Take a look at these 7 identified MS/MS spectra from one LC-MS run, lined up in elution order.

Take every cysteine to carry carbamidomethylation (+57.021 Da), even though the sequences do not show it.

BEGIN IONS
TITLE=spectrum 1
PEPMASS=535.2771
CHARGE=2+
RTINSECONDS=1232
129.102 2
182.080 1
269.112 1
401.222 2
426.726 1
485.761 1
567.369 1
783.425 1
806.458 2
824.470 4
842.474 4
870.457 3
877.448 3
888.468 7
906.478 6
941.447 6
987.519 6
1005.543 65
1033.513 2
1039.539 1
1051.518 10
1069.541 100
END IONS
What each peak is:
- 182.080: y1 +Y
- 269.112: y2 +S
- 941.447: y8
- 567.369: b5
- 401.222: b7^2 +M(ox)S
- 888.468: b8 +S
- 877.448: y8-CH4SO
- 783.425: b7-H2O
- 824.470: b8-CH4SO
- 870.457: b8-H2O
- 1069.541: parent
Best candidate: KPRGKM(ox)SSY
Confidence: 0.90
Modified residues: oxidation on M6
Molecular formula: C45H76N14O14S
Precursor error: +1.0 ppm
Intensity explained: 56%

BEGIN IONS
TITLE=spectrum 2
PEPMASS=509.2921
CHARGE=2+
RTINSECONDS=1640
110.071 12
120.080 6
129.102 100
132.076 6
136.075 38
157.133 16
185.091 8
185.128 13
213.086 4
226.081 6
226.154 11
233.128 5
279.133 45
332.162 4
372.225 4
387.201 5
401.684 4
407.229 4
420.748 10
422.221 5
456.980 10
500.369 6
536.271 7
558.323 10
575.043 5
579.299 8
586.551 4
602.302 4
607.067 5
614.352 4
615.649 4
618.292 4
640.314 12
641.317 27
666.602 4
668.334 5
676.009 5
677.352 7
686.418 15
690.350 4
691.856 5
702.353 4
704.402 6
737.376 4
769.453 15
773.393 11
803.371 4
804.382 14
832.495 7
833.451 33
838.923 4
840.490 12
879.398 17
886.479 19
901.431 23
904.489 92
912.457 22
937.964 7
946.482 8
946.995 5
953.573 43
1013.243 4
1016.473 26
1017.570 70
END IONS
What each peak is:
- 558.323: y5
- 686.418: y6 +K
- 833.451: y7 +M(ox)
- 904.489: y8 +A
- 185.128: b2 +IA
- 332.162: b3 +M(ox)
- 886.479: b8
- 769.453: y7-CH4SO
- 840.490: y8-CH4SO
- 157.133: a2
- 1017.570: parent
Best candidate: IAM(ox)KNSPKL
Confidence: 0.99
Modified residues: oxidation on M3
Molecular formula: C44H80N12O13S
Precursor error: +0.8 ppm
Intensity explained: 33%

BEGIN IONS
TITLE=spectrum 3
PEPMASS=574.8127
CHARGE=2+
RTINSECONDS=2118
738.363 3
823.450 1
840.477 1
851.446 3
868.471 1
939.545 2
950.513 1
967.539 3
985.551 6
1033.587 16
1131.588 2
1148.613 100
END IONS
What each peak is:
- 1033.587: y8
- 868.471: b7
- 967.539: b8 +V
- 738.363: b6-NH3
- 851.446: b7-NH3
- 950.513: b8-NH3
- 840.477: a7
- 939.545: a8
- 1148.613: parent
Best candidate: DARRQQLVY
Confidence: 0.90
Modified residues: none
Molecular formula: C49H81N17O15
Precursor error: +0.9 ppm
Intensity explained: 94%

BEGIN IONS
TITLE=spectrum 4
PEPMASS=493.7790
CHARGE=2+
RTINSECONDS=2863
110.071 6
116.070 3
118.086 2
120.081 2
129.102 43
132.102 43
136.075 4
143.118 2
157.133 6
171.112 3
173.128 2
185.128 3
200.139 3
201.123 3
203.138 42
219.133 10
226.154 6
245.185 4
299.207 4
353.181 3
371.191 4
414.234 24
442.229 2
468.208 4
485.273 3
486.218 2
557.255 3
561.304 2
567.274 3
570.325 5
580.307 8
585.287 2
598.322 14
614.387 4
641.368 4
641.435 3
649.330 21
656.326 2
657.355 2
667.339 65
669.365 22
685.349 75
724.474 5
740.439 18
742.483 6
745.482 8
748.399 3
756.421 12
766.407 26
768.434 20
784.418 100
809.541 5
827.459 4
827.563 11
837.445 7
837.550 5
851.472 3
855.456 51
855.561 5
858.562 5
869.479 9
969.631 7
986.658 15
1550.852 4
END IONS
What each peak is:
- 132.102: y1 +L
- 203.138: y2 +A
- 200.139: b2 +KA
- 299.207: b3 +V
- 414.234: b4 +D
- 598.322: b6 +PS
- 685.349: b7 +S
- 784.418: b8 +V
- 855.456: b9 +A
- 185.128: y2-H2O
- 580.307: b6-H2O
- 667.339: b7-H2O
- 766.407: b8-H2O
- 837.445: b9-H2O
- 570.325: a6
- 657.355: a7
- 756.421: a8
- 827.459: a9
- 143.118: int(AV-CO)
- 171.112: int(AV)
- 371.191: int(PSSV)
- 442.229: int(PSSVA)
Best candidate: KAVDPSSVAL
Confidence: 0.99
Modified residues: none
Molecular formula: C43H75N11O15
Precursor error: -1.0 ppm
Intensity explained: 62%

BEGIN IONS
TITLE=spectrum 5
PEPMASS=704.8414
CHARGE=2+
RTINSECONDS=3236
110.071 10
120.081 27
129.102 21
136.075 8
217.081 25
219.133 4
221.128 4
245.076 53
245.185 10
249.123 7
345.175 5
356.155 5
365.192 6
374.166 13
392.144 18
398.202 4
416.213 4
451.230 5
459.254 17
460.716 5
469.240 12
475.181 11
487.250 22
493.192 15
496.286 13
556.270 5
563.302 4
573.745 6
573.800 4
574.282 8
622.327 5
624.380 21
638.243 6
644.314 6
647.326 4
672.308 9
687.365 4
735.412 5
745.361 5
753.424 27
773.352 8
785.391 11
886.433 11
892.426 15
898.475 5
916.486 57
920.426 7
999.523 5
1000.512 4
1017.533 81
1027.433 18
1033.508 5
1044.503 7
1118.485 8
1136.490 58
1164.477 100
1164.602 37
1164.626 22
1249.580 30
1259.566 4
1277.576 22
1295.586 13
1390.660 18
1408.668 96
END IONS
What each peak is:
- 245.185: y2 +LI
- 496.286: y5 +GGH
- 624.380: y6 +K
- 753.424: y7 +E
- 916.486: y8 +Y
- 1017.533: y9 +T
- 1164.602: y10 +F
- 647.326: y11^2 +E
- 245.076: b2 +DE
- 392.144: b3 +F
- 493.192: b4 +T
- 1027.433: b9
- 1277.576: b11 +HL
- 735.412: y7-H2O
- 898.475: y8-H2O
- 999.523: y9-H2O
- 1000.512: y9-NH3
- 573.800: y10-H2O^2
- 475.181: b4-H2O
- 638.243: b5-H2O
- 573.745: b10-H2O^2
- 1259.566: b11-H2O
- 217.081: a2
- 1249.580: a11
- 1408.668: parent
- 221.128: int(FT-CO)
- 249.123: int(FT)
- 365.192: int(GGHL)
- 110.071: Imm-H
- 120.081: Imm-F
- 136.075: Imm-Y
Best candidate: DEFTYEKGGHLI
Confidence: 0.99
Modified residues: none
Molecular formula: C64H93N15O21
Precursor error: +0.9 ppm
Intensity explained: 59%

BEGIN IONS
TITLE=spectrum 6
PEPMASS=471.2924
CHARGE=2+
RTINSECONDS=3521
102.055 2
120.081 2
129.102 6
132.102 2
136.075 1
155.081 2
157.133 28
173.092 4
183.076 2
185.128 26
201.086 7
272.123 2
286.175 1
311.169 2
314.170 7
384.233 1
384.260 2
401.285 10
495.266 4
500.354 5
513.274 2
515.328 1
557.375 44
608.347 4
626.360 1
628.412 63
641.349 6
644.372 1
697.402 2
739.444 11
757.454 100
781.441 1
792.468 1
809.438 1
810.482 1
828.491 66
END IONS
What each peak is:
- 132.102: y1 +L
- 401.285: y3 +RL
- 500.354: y4 +V
- 557.375: y5 +G
- 628.412: y6 +A
- 757.454: y7 +E
- 828.491: y8 +A
- 185.128: b2 +LA
- 314.170: b3 +E
- 697.402: b7
- 810.482: b8 +L
- 384.260: y3-NH3
- 739.444: y7-H2O
- 792.468: b8-H2O
- 157.133: a2
- 286.175: a3
- 173.092: int(AE-CO)
- 183.076: int(AE-H2O)
- 201.086: int(AE)
- 272.123: int(AEA)
- 384.233: int(AGVR)
- 102.055: Imm-E
Best candidate: LAEAGVRLL
Confidence: 0.99
Modified residues: none
Molecular formula: C42H76N12O12
Precursor error: -0.3 ppm
Intensity explained: 92%

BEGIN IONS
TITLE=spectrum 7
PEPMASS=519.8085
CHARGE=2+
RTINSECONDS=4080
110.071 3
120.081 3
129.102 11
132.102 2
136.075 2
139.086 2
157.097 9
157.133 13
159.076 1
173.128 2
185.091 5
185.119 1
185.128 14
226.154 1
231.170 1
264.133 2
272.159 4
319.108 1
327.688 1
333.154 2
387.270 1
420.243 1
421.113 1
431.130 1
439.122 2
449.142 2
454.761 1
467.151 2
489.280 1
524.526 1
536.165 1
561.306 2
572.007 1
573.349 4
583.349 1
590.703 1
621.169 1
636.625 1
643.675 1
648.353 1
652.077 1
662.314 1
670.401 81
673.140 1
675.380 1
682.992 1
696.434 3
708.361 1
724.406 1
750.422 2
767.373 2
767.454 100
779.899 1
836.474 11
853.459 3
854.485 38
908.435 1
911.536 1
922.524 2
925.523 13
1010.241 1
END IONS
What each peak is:
- 132.102: y1 +L
- 231.170: y2 +V
- 387.270: y3 +R
- 573.349: y4 +W
- 670.401: y5 +P
- 767.454: y6 +P
- 854.485: y7 +S
- 925.523: y8 +A
- 185.128: b2 +LA
- 272.159: b3 +S
- 750.422: y6-NH3
- 836.474: y7-H2O
- 157.133: a2
- 157.097: int(SP-CO)
- 159.076: int(AS)
- 185.091: int(SP)
Best candidate: LASPPWRVL
Confidence: 0.99
Modified residues: none
Molecular formula: C50H79N13O11
Precursor error: +0.2 ppm
Intensity explained: 79%

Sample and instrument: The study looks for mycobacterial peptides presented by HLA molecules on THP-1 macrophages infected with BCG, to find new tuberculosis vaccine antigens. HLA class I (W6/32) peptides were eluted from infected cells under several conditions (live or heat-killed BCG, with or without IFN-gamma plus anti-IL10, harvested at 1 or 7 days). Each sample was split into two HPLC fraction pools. Conditions of this sample: organism: Homo sapiens infected with Mycobacterium bovis BCG; strain: THP-1; material: macrophage-like cells (PMA-differentiated); treatment: infection with BCG-GFP; extract: HLA class I-bound peptides (W6/32 immunoprecipitation); fraction: pooled even HPLC fractions. Keep in mind that nobody digested this sample with a protease before measuring it. Analysis was carried out on Orbitrap Fusion Lumos.